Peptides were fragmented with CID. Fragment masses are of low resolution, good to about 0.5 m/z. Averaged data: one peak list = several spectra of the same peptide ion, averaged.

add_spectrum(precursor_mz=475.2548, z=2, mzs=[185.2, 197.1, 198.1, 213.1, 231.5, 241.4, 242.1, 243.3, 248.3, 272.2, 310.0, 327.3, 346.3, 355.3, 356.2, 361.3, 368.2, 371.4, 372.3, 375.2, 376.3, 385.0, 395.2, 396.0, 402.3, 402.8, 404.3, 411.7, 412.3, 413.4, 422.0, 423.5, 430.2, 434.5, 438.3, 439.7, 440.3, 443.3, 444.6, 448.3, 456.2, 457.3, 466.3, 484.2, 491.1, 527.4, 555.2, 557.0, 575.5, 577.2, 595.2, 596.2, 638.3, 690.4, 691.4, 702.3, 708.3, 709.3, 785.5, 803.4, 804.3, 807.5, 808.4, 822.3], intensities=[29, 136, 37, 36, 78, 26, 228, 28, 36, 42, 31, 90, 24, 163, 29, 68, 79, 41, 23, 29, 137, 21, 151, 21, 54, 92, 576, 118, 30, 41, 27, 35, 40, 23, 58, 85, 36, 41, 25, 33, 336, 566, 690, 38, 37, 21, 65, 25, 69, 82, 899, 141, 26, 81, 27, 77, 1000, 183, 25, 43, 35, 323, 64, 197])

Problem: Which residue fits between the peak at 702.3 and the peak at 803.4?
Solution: Gap of 101.1 observed, consistent with residue mass 101.0 for threonine (T).

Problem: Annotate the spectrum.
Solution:
| m/z | ion |
|---|---|
| 395.2 | y3 +M[Oxidation]TK |
| 595.2 | y5 +EA |
| 708.3 | y6 +I |
| 807.5 | y7 +V |
| 404.3 | y7^2 |
| 439.7 | y8^2 +A |
| 242.1 | b3 +AAV |
| 355.3 | b4 +I |
| 484.2 | b5 +E |
| 555.2 | b6 +A |
| 702.3 | b7 +M[Oxidation] |
| 803.4 | b8 +T |
| 448.3 | y4-H2O |
| 577.2 | y5-H2O |
| 690.4 | y6-H2O |
| 356.2 | b4 13C |
| 596.2 | y5 13C |
| 709.3 | y6 13C |
| 808.4 | y7 13C |

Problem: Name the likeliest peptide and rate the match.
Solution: AAVIEAM[Oxidation]TK
Reliability: 0.99